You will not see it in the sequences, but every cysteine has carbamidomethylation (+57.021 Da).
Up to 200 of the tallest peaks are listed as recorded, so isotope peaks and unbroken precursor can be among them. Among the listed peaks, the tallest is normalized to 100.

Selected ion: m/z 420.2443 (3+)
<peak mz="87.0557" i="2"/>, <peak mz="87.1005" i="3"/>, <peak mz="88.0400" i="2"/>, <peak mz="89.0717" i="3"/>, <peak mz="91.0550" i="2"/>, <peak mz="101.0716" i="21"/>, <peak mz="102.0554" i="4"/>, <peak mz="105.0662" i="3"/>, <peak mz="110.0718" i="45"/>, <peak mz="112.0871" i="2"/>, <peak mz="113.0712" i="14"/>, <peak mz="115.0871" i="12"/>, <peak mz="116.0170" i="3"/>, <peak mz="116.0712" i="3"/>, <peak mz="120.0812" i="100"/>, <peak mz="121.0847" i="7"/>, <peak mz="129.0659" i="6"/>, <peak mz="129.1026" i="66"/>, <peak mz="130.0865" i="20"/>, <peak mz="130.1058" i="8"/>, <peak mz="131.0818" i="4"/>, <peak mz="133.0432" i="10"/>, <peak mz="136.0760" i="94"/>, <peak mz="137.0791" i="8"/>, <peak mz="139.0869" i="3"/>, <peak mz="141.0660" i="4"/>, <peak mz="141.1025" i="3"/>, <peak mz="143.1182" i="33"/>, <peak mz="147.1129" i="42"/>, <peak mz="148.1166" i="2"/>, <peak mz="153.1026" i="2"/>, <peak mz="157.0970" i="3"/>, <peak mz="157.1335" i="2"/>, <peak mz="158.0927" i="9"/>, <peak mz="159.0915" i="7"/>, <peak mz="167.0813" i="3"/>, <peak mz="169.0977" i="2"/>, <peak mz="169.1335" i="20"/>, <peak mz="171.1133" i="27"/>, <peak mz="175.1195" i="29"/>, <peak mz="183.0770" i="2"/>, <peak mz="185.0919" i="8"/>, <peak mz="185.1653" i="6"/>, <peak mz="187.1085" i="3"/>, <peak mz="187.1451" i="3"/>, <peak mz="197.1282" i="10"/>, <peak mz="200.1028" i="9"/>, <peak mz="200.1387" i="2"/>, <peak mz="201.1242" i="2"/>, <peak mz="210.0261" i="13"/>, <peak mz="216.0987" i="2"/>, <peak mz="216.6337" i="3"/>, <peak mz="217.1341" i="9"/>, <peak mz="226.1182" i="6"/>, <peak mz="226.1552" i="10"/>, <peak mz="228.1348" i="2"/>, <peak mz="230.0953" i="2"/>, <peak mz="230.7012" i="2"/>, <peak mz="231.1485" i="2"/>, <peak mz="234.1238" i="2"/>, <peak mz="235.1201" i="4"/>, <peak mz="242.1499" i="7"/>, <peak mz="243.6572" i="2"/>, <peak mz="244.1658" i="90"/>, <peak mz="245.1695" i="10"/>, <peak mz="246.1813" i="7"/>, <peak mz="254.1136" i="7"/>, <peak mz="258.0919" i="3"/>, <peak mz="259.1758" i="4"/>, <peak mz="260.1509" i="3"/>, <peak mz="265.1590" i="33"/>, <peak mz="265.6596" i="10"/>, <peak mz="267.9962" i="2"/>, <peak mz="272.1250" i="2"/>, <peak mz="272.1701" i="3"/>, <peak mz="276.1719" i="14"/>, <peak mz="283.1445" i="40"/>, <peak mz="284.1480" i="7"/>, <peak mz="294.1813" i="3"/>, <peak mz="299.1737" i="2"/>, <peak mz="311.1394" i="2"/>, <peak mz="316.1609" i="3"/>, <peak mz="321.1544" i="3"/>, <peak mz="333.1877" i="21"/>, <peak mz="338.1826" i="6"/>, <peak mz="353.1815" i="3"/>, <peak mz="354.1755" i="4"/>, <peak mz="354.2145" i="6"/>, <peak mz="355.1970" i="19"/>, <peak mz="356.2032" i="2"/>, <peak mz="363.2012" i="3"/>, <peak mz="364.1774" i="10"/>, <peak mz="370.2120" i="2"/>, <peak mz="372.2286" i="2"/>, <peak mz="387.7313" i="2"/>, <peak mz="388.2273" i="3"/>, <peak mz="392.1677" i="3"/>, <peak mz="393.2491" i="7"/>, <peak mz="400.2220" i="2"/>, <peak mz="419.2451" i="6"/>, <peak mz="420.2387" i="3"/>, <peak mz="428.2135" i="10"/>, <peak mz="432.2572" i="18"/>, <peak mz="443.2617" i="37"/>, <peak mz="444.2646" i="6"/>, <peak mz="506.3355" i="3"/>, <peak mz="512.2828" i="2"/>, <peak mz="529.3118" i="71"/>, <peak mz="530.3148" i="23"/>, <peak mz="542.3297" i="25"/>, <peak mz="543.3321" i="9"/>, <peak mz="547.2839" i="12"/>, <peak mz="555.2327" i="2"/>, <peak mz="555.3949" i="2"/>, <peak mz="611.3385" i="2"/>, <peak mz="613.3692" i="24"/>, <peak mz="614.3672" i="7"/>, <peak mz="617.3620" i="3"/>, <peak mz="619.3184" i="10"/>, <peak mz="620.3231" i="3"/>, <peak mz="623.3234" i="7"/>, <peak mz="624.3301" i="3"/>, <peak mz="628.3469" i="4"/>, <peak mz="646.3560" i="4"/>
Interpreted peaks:
y1: 147.1129
y2: 244.1658
y3: 372.2286
y4: 443.2617
y5: 542.3297
y6: 613.3692
b2: 276.1719
b3: 363.2012
b5: 547.2839
b6: 646.3560
y1-H2O: 129.1026
y1-NH3: 130.0865
y2-H2O: 226.1552
y3-H2O: 354.2145
y3-NH3: 355.1970
b6-H2O: 628.3469
b8-NH3++: 400.2220
int AVA: 242.1499
int SPS-H2O: 254.1136
int SPS: 272.1250
int VAQ: 299.1737
int AVAQ: 370.2120
immonium Q: 101.0716
immonium F: 120.0812
immonium F 13C: 121.0847
y1-H2O 13C: 130.1058
y1 13C: 148.1166
y2 13C: 245.1695
y3-NH3 13C: 356.2032
y4 13C: 444.2646
y5 13C: 543.3321
y6 13C: 614.3672
Sequences that fit:
1. FKSPSVAVAQPK | firm, 99%
Explained intensity: 41% | Cleavages seen: 9 of 11 | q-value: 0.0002 | Protein: Electrogenic aspartate/glutamate antiporter SLC25A12, mitochondrial (Slc25a12, Q8BH59) | Species: Mus musculus | Stretches of unproven order: F1-K2, P4-S5

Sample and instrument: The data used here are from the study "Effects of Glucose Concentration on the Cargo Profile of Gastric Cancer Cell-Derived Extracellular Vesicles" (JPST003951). Sample: Mus musculus. The peptides come from proteins digested with trypsin. Spectra from Q Exactive.